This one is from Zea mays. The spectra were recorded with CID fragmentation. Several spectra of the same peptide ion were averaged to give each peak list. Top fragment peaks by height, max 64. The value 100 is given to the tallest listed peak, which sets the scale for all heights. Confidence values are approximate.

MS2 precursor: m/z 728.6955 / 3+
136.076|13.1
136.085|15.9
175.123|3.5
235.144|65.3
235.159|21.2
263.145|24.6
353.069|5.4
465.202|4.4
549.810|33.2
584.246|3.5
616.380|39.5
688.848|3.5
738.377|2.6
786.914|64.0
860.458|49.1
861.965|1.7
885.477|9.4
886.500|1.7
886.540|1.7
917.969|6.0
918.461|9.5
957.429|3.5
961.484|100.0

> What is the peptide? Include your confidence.
YVSDFPVYDGRGPDASLVAR (99%)

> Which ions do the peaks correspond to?
961.484 is y18^2, 235.144 is a2, 786.914 is y15^2, 860.458 is y16^2, 616.380 is y6, 549.810 is y11^2, 263.145 is b2, 136.076 is imm. Y, 918.461 is y17^2+i, 885.477 is y9, 917.969 is y17^2, 465.202 is b4, 175.123 is y1, 688.848 is y13^2, 738.377 is y14^2

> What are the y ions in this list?
y1, y6, y9, y11, y13, y14, y15, y16, y17 and y18.

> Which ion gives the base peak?
The m/z 961.484 peak is y18^2, meaning the last 18 residues (SDFPVYDGRGPDASLVAR), charge 2+.

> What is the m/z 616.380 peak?
Assignment for m/z 616.380: y6, i.e. the last 6 residues (ASLVAR), charge 1+.